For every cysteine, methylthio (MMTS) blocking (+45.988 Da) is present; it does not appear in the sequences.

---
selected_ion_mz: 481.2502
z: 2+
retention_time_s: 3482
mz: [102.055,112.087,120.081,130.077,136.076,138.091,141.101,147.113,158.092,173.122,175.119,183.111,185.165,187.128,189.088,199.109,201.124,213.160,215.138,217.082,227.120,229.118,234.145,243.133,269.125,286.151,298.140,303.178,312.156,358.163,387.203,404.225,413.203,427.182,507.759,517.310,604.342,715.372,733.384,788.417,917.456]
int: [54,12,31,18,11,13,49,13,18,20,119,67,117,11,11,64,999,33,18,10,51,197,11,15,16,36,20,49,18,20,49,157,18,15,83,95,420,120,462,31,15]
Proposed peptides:
* DLESLTQR (confidence 99%)
PTMs: none
Chemical formula: C39H68N12O16
Mass error: -1.8 ppm
Bond coverage: 6 of 7
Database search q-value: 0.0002
Measured neutral mass: 960.486 Da
Interpreted peaks:
- 175.119: y1
- 303.178: y2
- 404.225: y3
- 517.310: y4
- 604.342: y5
- 733.384: y6
- 229.118: b2
- 358.163: b3
- 158.092: y1-NH3
- 286.151: y2-NH3
- 387.203: y3-NH3
- 715.372: y6-H2O
- 427.182: b4-H2O
- 201.124: a2
- 189.088: internal ES-CO
- 215.138: internal LT
- 217.082: internal ES
- 243.133: internal LE
- 102.055: immonium E
- 112.087: immonium R-NH3

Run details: The origin of the sample is Gallus gallus. Recorded for this sample: strain: specific-pathogen-free White Leghorn; material: spleen; time: 4 days post-infection. The proteins underwent trypsin digestion. Instrument: Q Exactive.